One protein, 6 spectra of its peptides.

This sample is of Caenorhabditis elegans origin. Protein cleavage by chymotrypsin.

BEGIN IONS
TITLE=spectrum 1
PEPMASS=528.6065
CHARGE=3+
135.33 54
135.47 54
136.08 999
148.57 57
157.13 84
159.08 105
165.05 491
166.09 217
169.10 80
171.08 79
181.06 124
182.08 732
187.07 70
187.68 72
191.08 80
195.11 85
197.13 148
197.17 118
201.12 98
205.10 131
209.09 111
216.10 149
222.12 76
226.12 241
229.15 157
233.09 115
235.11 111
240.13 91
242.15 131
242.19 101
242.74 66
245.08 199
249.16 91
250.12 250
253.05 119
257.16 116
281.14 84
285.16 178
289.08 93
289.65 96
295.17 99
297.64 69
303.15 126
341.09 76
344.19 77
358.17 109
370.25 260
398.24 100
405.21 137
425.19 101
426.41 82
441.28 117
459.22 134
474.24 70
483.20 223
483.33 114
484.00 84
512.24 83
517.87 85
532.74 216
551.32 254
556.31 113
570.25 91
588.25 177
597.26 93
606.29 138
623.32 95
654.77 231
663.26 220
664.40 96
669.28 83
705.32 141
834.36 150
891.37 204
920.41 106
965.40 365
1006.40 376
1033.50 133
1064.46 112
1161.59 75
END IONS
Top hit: TNKDFQDAIKQLY
Est. probability: 99%
Also possible: n/a
Fragment ions:
182.08,y1
295.17,y2
551.32,y4
664.40,y5
216.10,b2
344.19,b3
459.22,b4
606.29,b5
425.19,b7(2+)
920.41,b8
1033.50,b9
1161.59,b10
405.21,y3-H2O
358.17,int. NKD
370.25,int. IKQ
441.28,int. AIKQ
483.33,int. IKQL
136.08,immonium Y

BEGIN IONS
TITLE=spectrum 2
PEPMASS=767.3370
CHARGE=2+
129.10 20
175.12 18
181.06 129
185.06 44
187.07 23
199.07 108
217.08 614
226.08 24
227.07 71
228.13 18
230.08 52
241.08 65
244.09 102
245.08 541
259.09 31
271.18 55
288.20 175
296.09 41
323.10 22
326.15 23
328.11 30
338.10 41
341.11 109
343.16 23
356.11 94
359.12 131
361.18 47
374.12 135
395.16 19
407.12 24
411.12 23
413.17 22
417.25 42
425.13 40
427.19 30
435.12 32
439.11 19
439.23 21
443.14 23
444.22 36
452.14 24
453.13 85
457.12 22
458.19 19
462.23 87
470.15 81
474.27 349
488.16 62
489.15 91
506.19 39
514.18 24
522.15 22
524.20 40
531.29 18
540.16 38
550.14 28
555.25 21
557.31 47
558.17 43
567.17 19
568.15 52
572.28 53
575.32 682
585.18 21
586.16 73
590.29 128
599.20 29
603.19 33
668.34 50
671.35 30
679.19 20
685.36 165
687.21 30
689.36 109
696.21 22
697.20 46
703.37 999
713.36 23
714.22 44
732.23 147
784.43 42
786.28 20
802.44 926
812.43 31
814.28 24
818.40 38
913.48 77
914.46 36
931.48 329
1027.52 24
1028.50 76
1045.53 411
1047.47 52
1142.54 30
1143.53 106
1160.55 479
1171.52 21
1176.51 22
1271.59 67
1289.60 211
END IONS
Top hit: DEEDNEVQTGERL
Est. probability: 99%
Also possible: n/a
Fragment ions:
288.20,y2
417.25,y3
474.27,y4
575.32,y5
703.37,y6
802.44,y7
931.48,y8
1045.53,y9
1160.55,y10
1289.60,y11
245.08,b2
374.12,b3
489.15,b4
603.19,b5
732.23,b6
271.18,y2-NH3
557.31,y5-H2O
685.36,y6-H2O
784.43,y7-H2O
913.48,y8-H2O
914.46,y8-NH3
1027.52,y9-H2O
1028.50,y9-NH3
1142.54,y10-H2O
1143.53,y10-NH3
1271.59,y11-H2O
227.07,b2-H2O
356.11,b3-H2O
585.18,b5-H2O
586.16,b5-NH3
714.22,b6-H2O
814.28,b7-NH3
217.08,a2
187.07,int. GE
226.08,int. NE-H2O
228.13,int. VQ
230.08,int. DN
241.08,int. EE-H2O
244.09,int. NE
259.09,int. EE
341.11,int. EDN-H2O
343.16,int. NEV
359.12,int. EDN
444.22,int. TGER
458.19,int. DNEV
488.16,int. EEDN

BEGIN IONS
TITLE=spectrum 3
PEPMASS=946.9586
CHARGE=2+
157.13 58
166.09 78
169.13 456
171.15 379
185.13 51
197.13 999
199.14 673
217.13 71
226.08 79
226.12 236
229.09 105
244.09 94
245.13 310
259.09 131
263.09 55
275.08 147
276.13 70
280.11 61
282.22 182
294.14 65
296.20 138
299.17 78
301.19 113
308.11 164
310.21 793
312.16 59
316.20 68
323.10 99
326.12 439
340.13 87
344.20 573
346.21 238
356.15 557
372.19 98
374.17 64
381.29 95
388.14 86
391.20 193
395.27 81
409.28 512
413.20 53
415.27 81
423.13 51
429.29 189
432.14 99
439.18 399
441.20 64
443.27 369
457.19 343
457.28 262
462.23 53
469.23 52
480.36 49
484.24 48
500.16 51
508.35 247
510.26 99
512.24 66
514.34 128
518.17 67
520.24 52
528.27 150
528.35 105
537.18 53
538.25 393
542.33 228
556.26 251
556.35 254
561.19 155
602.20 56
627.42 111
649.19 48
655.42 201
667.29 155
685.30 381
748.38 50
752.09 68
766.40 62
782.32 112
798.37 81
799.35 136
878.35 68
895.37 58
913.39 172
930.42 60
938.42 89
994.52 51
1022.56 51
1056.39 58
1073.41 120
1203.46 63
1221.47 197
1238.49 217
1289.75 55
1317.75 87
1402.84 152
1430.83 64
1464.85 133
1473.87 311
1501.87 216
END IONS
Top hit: VVFPVIPEETVENNC(cam)F
Est. probability: 99%
Also possible: n/a
Fragment ions:
166.09,y1
326.12,y2
782.32,y6
1238.49,y10
199.14,b2
346.21,b3
443.27,b4
542.33,b5
655.42,b6
308.11,y2-H2O
423.13,y3-NH3
537.18,y4-NH3
1221.47,y10-NH3
171.15,a2
415.27,a4
514.34,a5
627.42,a6

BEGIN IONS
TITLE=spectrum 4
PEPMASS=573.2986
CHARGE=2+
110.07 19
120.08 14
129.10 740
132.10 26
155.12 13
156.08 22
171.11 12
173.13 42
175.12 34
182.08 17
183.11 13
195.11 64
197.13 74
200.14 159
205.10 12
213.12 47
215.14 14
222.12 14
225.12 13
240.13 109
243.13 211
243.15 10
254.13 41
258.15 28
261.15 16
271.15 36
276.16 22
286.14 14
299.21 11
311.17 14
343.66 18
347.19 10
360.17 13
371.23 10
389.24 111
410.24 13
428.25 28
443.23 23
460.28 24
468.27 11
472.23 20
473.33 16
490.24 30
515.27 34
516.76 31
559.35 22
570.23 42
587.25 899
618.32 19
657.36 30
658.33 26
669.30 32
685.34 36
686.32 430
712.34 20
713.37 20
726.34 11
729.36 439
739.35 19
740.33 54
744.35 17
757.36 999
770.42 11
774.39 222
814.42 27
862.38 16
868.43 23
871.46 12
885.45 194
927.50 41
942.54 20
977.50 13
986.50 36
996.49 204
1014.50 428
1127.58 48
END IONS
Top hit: NRGSGDVAKEL
Est. probability: 99%
Also possible: n/a
Fragment ions:
132.10,y1
261.15,y2
389.24,y3
460.28,y4
559.35,y5
271.15,b2
472.23,b5
587.25,b6
686.32,b7
343.66,b7(2+)
757.36,b8
885.45,b9
443.23,b9(2+)
1014.50,b10
243.13,y2-H2O
371.23,y3-H2O
254.13,b2-NH3
570.23,b6-NH3
669.30,b7-NH3
739.35,b8-H2O
740.33,b8-NH3
868.43,b9-NH3
996.49,b10-H2O
658.33,a7
729.36,a8
986.50,a10
171.11,int. VA
200.14,int. AK
240.13,int. KE-H2O
258.15,int. KE
286.14,int. DVA
299.21,int. VAK
428.25,int. VAKE

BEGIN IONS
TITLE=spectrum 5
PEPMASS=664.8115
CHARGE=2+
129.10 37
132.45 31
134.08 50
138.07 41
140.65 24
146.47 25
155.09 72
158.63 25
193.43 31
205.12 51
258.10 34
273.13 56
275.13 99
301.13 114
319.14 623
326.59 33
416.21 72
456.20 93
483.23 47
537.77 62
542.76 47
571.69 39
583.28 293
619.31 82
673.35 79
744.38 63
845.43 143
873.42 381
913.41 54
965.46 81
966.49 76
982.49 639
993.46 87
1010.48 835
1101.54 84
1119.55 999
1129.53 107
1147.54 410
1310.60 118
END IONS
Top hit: VC(cam)RKEAEHHY
Est. probability: 99%
Also possible: n/a
Fragment ions:
319.14,y2
456.20,y3
913.41,y7
416.21,b3
673.35,b5
744.38,b6
873.42,b7
1010.48,b8
1147.54,b9
301.13,y2-H2O
993.46,b8-NH3
1129.53,b9-H2O
845.43,a7
982.49,a8
1119.55,a9
275.13,int. HH

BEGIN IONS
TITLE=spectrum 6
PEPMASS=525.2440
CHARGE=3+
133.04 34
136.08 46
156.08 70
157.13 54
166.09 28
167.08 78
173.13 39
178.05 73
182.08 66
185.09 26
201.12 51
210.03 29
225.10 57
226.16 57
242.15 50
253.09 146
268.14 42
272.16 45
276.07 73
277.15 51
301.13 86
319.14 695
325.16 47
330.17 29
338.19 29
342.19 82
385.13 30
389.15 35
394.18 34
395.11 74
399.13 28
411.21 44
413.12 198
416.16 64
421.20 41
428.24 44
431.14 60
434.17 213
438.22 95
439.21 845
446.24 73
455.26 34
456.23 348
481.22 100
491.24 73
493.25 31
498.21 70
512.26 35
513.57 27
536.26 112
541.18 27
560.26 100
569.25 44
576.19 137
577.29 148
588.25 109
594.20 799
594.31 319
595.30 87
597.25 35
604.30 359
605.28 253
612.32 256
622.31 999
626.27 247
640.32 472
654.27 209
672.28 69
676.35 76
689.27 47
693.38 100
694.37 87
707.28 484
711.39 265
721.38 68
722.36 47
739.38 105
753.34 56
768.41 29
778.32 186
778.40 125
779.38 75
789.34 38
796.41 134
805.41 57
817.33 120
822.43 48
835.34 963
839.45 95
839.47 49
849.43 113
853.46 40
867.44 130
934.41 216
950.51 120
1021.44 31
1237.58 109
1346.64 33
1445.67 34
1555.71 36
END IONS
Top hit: QGRNPSVGAIC(cam)DHY
Est. probability: 99%
Also possible: n/a
Fragment ions:
182.08,y1
319.14,y2
434.17,y3
594.20,y4
707.28,y5
778.32,y6
835.34,y7
934.41,y8
1021.44,y9
1445.67,y13
342.19,b3
456.23,b4
277.15,b5(2+)
640.32,b6
739.38,b7
796.41,b8
867.44,b9
301.13,y2-H2O
416.16,y3-H2O
576.19,y4-H2O
689.27,y5-H2O
817.33,y7-H2O
325.16,b3-NH3
438.22,b4-H2O
439.21,b4-NH3
536.26,b5-NH3
268.14,b5-H2O(2+)
622.31,b6-H2O
721.38,b7-H2O
722.36,b7-NH3
778.40,b8-H2O
779.38,b8-NH3
849.43,b9-H2O
1237.58,b12-H2O
428.24,a4
612.32,a6
711.39,a7
768.41,a8
839.45,a9
167.08,int. PS-H2O
185.09,int. PS
225.10,int. DH-CO
242.15,int. GAI
253.09,int. DH
276.07,int. C(cam)D
389.15,int. IC(cam)D
413.12,int. C(cam)DH
133.04,immonium C(cam)
136.08,immonium Y

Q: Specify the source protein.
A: Peptidase M3A/M3B catalytic domain-containing protein (eelo-2, O62512).

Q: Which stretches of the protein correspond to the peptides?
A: VVFPVIPEETVENNCF (54-69), TNKDFQDAIKQLY (179-191), VCRKEAEHHY (411-420), DEEDNEVQTGERL (708-720), NRGSGDVAKEL (726-736), QGRNPSVGAICDHY (741-754).

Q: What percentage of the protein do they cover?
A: 77 of its 772 residues (10%).